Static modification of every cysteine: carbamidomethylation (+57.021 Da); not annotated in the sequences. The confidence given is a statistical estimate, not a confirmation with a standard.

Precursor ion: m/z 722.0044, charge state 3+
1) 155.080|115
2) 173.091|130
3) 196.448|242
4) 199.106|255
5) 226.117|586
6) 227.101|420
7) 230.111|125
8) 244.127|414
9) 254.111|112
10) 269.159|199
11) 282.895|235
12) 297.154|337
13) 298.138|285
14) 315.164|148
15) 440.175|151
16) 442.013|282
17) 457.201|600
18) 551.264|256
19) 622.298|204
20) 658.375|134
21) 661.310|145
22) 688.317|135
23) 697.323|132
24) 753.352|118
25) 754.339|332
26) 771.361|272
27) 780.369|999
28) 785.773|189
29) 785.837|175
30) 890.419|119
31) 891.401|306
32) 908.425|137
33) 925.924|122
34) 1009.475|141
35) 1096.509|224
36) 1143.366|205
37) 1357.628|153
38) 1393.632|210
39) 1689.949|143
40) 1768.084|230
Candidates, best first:
* AATAPSSGQPEASTQGTASSTEK 0.90
Modified residues: none
Formula: C86H142N26O39
Mass error: -0.6 ppm
Bonds covered: 9 of 22
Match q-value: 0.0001
Species: Sparus aurata
Observed mass: 2162.991 Da
Annotation: 780.369 [y8]; 457.201 [PSSGQ internal]; 226.117 [b3-H2O]; 227.101 [PE internal]; 244.127 [b3]; 297.154 [b4-H2O]; 754.339 [b9-NH3]; 891.401 [y9-NH3]; 298.138 [PEA internal]; 771.361 [b9]; 551.264 [y5]; 199.106 [PE-CO internal]; 1096.509 [y11]; 1393.632 [y14]; 622.298 [y6]; 315.164 [b4]; 1009.475 [y10]; 908.425 [y9]; 688.317 [y14-H2O^2]; 697.323 [y14^2]; 173.091 [AT internal]; 230.111 [TQ internal]; 890.419 [y9-H2O]; 753.352 [b9-H2O]; 155.080 [AT-H2O internal]

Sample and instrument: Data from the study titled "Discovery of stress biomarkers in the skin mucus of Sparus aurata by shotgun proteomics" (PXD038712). Sample source (organism): Sparus aurata. The protease here was trypsin. Run on Q Exactive.